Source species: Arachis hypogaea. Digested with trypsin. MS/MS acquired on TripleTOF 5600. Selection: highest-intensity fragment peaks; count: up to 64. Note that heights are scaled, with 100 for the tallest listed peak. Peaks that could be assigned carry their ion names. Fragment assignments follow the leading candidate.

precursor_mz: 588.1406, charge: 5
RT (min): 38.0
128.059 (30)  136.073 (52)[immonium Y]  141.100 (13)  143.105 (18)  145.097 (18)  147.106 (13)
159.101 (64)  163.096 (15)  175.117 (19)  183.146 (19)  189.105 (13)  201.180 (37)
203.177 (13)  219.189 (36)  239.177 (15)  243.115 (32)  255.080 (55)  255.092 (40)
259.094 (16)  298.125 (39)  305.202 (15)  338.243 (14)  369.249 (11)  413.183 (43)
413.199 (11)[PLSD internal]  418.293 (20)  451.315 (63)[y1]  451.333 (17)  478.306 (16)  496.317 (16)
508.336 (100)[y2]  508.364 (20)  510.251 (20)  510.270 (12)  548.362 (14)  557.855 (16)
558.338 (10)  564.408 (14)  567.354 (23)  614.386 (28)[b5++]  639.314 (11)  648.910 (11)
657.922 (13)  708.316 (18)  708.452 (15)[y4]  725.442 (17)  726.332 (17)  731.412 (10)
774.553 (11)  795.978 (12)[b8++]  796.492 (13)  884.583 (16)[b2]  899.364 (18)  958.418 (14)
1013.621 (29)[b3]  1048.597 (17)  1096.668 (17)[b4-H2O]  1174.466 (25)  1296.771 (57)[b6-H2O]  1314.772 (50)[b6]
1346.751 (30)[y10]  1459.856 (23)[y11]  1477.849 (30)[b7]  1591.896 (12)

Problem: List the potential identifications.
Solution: (itraq8)-K(itraq8)FETLSYLPPLSDESIGK(itraq8)
Confidence in the match: high